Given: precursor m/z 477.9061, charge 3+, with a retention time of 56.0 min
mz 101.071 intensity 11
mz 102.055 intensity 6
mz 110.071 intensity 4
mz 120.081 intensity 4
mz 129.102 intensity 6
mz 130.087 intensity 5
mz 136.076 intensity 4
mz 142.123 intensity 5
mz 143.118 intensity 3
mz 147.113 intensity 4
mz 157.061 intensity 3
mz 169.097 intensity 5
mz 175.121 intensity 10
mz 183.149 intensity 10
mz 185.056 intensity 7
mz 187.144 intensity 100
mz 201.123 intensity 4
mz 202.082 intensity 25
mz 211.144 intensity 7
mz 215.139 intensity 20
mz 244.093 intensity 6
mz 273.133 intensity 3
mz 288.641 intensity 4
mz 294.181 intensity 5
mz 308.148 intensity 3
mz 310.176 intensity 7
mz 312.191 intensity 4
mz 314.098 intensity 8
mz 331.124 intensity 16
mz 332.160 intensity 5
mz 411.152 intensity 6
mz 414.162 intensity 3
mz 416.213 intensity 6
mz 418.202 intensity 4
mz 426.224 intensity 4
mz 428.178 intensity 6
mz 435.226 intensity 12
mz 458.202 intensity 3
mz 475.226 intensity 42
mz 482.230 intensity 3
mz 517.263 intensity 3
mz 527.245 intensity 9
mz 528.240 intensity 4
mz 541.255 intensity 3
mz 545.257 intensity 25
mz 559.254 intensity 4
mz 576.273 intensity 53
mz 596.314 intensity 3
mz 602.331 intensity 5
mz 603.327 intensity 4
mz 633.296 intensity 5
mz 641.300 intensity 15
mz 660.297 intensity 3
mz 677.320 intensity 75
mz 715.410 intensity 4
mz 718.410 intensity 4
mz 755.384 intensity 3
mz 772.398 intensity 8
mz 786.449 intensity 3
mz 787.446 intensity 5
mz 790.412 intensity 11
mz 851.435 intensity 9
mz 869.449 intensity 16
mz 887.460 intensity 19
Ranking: {"TISNEPLTTGNER": 0.99}
Formula: C58H98N18O24 | Theoretical neutral mass: 1430.7001 Da | Error: -2.6 ppm | Matched intensity: 75% | Backbone bonds with an ion: 9 of 12 | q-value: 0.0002 | Protein: Small ribosomal subunit protein mS43 (MRP1, P10662) | Residues: 125-137 | Measured neutral mass: 1430.696 Da | Order not fixed by the main ion series: T1-I2, S3-N4, N11-E12
Explained peaks: {"187.144": "a2", "677.320": "y6", "576.273": "y5", "475.226": "y4", "202.082": "internal SN", "545.257": "b5", "215.139": "b2", "887.460": "y8", "331.124": "internal SNE", "869.449": "y8-H2O", "435.226": "y8-H2O++", "790.412": "y7", "175.121": "y1", "183.149": "internal PL-CO", "527.245": "b5-H2O", "772.398": "y7-H2O", "211.144": "internal PL", "416.213": "b4", "102.055": "E immonium", "428.178": "internal SNEP", "244.093": "internal NE", "294.181": "internal PLT-H2O", "201.123": "internal IS", "418.202": "y3", "312.191": "internal PLT", "559.254": "y5-NH3", "288.641": "y5++", "517.263": "a5", "458.202": "y4-NH3", "755.384": "b7", "660.297": "y6-NH3"}

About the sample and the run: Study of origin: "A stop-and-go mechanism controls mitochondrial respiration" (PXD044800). The sample is from Saccharomyces cerevisiae. The sample: material: mitochondria. For digestion, trypsin was used. The measurements were made on Orbitrap Exploris 480.